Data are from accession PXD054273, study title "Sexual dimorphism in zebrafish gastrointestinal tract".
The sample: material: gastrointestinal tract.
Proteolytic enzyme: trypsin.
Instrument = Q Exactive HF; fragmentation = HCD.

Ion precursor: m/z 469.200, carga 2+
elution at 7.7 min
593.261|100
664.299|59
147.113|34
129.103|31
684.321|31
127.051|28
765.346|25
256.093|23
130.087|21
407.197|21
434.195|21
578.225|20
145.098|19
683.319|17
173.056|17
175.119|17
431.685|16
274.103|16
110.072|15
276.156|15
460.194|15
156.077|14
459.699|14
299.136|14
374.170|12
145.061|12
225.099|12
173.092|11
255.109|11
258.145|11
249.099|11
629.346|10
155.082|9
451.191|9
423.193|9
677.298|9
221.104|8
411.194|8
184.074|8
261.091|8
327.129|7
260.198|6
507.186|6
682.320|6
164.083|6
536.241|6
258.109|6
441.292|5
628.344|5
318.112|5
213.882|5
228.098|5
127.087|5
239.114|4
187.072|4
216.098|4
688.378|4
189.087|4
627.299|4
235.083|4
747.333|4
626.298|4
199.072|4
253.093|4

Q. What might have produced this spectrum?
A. GDTAGEMEK
Certainty: firm

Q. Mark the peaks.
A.
- 147.113: y1
- 276.156: y2
- 407.197: y3
- 536.241: y4
- 593.261: y5
- 664.299: y6
- 765.346: y7
- 173.056: b2
- 274.103: b3
- 129.103: y1-H2O
- 130.087: y1-NH3
- 258.145: y2-H2O
- 747.333: y7-H2O
- 374.170: y7-H2O++
- 431.685: y8-H2O++
- 256.093: b3-H2O
- 327.129: b4-H2O
- 145.061: a2
- 460.194: precursor-H2O++
- 145.098: int(TA-CO)
- 155.082: int(TA-H2O)
- 173.092: int(TA)
- 187.072: int(GE)
- 258.109: int(AGE)
- 261.091: int(EM)
- 318.112: int(GEM)

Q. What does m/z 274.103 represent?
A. Ion b3 is the peak at m/z 274.103: the first 3 residues (GDT), charge 1+.

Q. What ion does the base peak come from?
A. m/z 593.261, ion y5, the last 5 residues (GEMEK), charge 1+.

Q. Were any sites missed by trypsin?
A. None were missed.

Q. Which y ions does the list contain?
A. y1, y2, y3, y4, y5, y6 and y7.